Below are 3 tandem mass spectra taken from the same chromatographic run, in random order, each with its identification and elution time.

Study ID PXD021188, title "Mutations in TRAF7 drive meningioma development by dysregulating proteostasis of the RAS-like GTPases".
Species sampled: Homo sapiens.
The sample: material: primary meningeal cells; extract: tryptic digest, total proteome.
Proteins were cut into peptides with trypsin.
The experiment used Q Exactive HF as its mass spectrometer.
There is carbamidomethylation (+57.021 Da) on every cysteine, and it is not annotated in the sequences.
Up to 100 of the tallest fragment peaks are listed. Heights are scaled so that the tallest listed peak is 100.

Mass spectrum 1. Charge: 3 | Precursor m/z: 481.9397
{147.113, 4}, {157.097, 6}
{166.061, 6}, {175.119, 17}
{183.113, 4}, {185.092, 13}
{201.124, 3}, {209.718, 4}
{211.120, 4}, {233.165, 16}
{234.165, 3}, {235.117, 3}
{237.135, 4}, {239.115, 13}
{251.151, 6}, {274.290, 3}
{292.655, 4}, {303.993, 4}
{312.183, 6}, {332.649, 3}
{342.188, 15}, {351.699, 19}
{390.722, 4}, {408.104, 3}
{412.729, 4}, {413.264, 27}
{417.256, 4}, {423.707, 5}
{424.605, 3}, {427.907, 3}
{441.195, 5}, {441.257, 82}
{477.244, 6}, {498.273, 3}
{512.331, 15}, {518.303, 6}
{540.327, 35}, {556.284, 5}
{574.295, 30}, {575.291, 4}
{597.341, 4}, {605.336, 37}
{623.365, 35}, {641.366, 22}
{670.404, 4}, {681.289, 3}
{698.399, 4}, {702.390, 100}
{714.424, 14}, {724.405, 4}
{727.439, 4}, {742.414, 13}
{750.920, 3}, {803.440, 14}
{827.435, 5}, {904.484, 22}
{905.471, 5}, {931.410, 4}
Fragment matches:
y(1)	147.113
internal PS-CO	157.097
internal VT-H2O	183.113
internal PS	185.092
internal VT	201.124
b(2)-NH3	211.120
b(6)-H2O^2	312.183
b(3)	342.188
y(6)^2	351.699
a(4)	413.264
y(3)	417.256
b(4)	441.257
a(5)	512.331
y(4)	518.303
b(5)	540.327
internal PSTNR	556.284
y(5)	605.336
b(6)-H2O	623.365
b(6)	641.366
y(6)	702.390
a(7)	714.424
b(7)-H2O	724.405
b(7)	742.414
y(7)	803.440
y(8)	904.484
Candidate peptides:
* RANVVTTPSTNRK | very strong
Eluted at 33.9 min

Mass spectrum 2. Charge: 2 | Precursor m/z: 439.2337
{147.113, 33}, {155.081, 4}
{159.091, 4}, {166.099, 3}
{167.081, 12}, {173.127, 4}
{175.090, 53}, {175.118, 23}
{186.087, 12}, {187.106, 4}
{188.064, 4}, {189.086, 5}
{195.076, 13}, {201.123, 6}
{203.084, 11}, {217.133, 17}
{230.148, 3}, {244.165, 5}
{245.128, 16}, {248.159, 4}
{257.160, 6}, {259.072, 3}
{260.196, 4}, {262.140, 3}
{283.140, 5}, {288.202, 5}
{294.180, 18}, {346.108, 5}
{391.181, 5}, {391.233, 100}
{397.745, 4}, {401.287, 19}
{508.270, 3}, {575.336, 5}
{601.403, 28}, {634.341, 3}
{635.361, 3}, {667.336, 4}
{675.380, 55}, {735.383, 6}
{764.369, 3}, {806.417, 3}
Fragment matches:
y(1)	147.113
a(2)	175.090
internal GGA	186.087
b(2)	203.084
internal PF-CO	217.133
internal PF	245.128
y(2)	294.180
y(3)	391.233
y(7)	675.380
y(8)	806.417
Candidate peptides:
* AMGGAVPFK | very strong
Eluted at 67.4 min

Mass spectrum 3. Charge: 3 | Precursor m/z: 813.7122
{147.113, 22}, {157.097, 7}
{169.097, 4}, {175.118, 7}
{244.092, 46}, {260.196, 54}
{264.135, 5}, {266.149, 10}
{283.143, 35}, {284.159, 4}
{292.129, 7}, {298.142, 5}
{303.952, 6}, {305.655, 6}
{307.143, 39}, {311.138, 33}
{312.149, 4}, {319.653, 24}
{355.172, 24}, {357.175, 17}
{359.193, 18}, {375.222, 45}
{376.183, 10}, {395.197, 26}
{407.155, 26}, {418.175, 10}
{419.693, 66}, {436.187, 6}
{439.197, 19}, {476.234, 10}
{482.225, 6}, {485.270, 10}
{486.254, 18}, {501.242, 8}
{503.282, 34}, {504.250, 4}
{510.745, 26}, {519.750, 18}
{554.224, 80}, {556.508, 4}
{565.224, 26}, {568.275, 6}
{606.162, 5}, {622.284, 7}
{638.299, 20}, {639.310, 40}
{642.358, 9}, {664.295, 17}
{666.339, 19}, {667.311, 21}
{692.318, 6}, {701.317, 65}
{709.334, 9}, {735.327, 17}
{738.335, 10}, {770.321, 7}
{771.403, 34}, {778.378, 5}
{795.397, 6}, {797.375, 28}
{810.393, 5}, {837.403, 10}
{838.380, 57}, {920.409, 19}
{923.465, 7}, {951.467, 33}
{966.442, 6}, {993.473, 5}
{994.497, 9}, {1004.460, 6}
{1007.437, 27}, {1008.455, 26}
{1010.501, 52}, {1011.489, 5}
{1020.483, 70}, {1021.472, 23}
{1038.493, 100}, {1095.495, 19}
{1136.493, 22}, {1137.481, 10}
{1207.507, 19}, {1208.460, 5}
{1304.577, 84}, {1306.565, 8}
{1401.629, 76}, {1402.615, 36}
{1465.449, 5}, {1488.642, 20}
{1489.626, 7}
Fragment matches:
y(1)	147.113
internal PA	169.097
internal PPA	266.149
y(2)	307.143
b(5)-NH3^2	311.138
b(5)^2	319.653
b(6)^2	355.172
y(3)-H2O	418.175
b(7)^2	419.693
y(3)	436.187
b(8)^2	476.234
internal PPAES	482.225
b(4)	501.242
b(9)-H2O^2	510.745
b(9)^2	519.750
y(4)	565.224
b(10)^2	568.275
b(5)	638.299
y(5)	664.295
b(6)-NH3	692.318
y(13)^2	701.317
b(6)	709.334
y(6)	735.327
b(7)	838.380
y(8)	920.409
a(8)	923.465
b(8)	951.467
b(19)-H2O^2	993.473
y(19)-H2O^2	1004.460
y(9)	1007.437
a(9)	1010.501
b(9)-H2O	1020.483
b(9)-NH3	1021.472
b(9)	1038.493
y(10)	1136.493
y(11)	1207.507
y(12)	1304.577
y(13)	1401.629
y(14)	1488.642
Candidate peptides:
* REQSHAEISPPAESGQAVEECK | very strong
Eluted at 53.2 min